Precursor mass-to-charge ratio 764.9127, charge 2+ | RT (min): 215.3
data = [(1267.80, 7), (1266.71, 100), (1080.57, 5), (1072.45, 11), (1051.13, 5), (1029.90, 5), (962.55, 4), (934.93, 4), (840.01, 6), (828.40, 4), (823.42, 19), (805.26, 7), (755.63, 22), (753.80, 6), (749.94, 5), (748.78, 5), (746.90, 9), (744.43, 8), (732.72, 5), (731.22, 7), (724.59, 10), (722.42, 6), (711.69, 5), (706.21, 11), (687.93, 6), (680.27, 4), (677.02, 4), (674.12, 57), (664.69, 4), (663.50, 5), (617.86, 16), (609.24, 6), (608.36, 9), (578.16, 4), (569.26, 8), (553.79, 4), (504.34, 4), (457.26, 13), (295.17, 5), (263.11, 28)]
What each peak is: 263.11 (y2+), 578.16 (y5+), 706.21 (y6+), 805.26 (y7+), 1072.45 (y10+), 457.26 (b2+), 724.59 (b5+), 823.42 (b6+), 1080.57 (b8+), 1266.71 (b10+), 755.63 (precursor-H2O++), 1267.80 (b10+ isotope)
Top hit: [TMT6plex]-NLPGLVQEGEPF, very high, 99%
Mods: a TMT 6/10/11-plex tag on the N-terminus; Molecular formula: C67[13C]4H110N15[15N]O21; Error: -1.8 ppm; Share of listed intensity explained: 53%; Bonds covered: 6 of 11; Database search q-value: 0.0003; Neutral mass: 1527.811 Da; Termini: one end was not made by the enzyme

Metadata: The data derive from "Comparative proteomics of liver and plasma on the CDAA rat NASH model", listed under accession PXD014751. The sample derives from Rattus norvegicus. Sample conditions: strain: Han Wistar (RjHan:WI); time: 12 weeks on diet; diet: CDAA and CSAA animals mixed in one TMT plex. enzyme=trypsin. Instrument and fragmentation method: Orbitrap Fusion Lumos, CID. Fragments were measured at unit resolution, so match them within 0.5 m/z.